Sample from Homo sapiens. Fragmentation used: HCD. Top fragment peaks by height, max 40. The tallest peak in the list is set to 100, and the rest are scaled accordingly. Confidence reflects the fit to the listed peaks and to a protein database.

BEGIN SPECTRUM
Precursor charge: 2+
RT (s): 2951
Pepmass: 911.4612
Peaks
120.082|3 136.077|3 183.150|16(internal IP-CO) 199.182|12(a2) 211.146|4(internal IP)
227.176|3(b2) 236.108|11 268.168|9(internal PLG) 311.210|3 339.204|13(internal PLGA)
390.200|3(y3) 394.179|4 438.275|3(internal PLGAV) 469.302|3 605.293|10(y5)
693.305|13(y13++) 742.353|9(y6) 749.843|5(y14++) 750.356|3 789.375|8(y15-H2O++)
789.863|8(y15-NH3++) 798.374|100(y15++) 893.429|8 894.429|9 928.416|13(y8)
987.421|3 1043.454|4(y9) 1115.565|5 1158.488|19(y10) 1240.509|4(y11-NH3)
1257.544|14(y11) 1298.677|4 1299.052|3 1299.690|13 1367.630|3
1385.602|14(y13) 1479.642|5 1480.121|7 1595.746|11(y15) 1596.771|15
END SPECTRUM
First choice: LIPLGAVDDGEHSQNEK
Probability correct: 0.99
Precursor neutral mass: 1820.908 Da
Residues whose order the peaks leave open: G5-A6, G10-E11, S13-Q14, N15-K17